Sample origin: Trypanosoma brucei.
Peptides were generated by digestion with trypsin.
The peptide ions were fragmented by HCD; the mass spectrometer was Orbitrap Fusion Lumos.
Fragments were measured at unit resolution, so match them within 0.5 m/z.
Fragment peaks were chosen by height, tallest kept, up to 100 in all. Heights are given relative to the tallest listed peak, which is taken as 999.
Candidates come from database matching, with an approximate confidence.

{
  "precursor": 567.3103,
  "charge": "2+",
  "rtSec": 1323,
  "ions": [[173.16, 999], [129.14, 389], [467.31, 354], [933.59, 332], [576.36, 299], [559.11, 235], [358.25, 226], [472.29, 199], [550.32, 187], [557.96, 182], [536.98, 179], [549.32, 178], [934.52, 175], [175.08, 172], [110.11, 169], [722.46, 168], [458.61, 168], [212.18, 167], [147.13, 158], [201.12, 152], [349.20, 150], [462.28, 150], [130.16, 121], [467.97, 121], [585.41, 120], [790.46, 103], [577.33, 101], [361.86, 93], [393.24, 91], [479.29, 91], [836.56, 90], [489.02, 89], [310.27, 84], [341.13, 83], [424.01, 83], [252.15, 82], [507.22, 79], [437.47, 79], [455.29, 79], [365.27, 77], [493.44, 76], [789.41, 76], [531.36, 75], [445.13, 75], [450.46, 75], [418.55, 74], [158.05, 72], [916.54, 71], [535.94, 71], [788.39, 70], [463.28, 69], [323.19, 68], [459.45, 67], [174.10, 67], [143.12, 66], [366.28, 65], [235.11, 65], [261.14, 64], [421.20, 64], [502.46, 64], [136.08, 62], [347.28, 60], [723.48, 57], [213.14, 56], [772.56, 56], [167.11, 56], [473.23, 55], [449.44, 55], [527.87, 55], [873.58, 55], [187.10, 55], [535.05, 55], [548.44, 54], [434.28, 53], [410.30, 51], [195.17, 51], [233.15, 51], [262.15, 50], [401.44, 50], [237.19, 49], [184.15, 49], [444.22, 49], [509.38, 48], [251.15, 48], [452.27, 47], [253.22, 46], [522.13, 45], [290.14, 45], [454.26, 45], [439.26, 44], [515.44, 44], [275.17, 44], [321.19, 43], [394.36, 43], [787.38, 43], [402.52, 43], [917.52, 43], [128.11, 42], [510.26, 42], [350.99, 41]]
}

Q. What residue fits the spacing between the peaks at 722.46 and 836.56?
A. Gap: 114.10 | Match: asparagine (N) | Residue mass: 114.04

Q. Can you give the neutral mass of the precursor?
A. 1132.606 Da, which is the difference m/z − 1.00728 multiplied by 2.

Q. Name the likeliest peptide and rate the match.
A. TVPNHLNPNK [99%]

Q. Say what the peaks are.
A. 173.16 a2, 129.14 y1-H2O, 467.31 y8^2, 933.59 y8, 358.25 y3, 472.29 y4, 549.32 b5, 934.52 y8 M+1, 110.11 imm. H, 722.46 y6, 147.13 y1, 201.12 b2, 585.41 y5, 361.86 y6^2, 836.56 y7, 341.13 y3-NH3, 455.29 y4-NH3, 531.36 b5-H2O, 916.54 y8-NH3, 261.14 y2, 723.48 y6 M+1, 473.23 y4 M+1, 873.58 b8, 454.26 y4-H2O, 917.52 y8-NH3 M+1

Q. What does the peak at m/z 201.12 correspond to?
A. m/z 201.12 = b2; the first 2 residues (TV), charge 1+.

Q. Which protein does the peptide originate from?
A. Kinesin-like protein (Tb08.26A17.630, Q57XC6), residues 43 to 52.

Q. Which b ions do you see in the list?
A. b2, b5 and b8.

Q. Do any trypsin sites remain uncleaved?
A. No missed cleavages.